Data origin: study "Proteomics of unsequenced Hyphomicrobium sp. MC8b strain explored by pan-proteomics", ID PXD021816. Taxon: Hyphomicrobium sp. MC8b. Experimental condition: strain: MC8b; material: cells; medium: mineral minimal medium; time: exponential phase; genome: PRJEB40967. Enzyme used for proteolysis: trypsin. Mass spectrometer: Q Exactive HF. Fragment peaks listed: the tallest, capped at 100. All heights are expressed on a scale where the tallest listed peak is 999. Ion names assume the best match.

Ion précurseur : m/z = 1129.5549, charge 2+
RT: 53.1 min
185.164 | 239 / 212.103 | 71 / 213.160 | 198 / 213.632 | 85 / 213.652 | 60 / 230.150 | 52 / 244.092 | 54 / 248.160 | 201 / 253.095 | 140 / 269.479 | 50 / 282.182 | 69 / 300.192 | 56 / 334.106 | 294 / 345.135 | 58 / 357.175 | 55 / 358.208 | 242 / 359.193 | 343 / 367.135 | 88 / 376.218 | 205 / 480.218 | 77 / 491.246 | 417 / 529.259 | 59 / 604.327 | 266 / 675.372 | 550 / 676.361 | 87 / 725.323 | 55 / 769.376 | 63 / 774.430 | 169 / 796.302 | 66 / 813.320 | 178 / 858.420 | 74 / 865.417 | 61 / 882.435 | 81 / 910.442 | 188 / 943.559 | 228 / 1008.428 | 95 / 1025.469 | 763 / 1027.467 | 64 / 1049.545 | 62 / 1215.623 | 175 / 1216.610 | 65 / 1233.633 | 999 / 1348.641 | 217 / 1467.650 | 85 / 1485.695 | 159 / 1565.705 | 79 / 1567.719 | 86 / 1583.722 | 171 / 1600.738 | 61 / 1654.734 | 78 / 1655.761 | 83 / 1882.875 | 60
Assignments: 248.16 (y2), 376.22 (y3), 491.25 (y4), 604.33 (y5), 675.37 (y6), 774.43 (y7), 1049.55 (y10), 1233.63 (y12), 1348.64 (y13), 1485.70 (y14), 213.16 (b2), 300.19 (b3), 910.44 (b8), 1025.47 (b9), 1583.72 (b15), 1882.88 (b18), 230.15 (y2-H2O), 358.21 (y3-H2O), 359.19 (y3-NH3), 1215.62 (y12-H2O), 1216.61 (y12-NH3), 282.18 (b3-H2O), 1008.43 (b9-NH3), 1467.65 (b14-NH3), 1565.71 (b15-H2O), 185.16 (a2), 244.09 (internal-DQ), 253.10 (internal-HD), 334.11 (internal-SMD), 357.18 (internal-LDQ), 367.14 (internal-NHD), 480.22 (internal-DLNH)
Candidate: LVSMDLNHDP[Oxidation]ASSTVALDQTK [99%]
Mods: oxidation on P10
Theoretical neutral mass: 2257.0896 Da
Precursor error: +2.5 ppm
Protein: Glyceraldehyde-3-phosphate dehydrogenase (SAMN04488557_0847, A0A1I7MZG2)
Position in protein: 282-302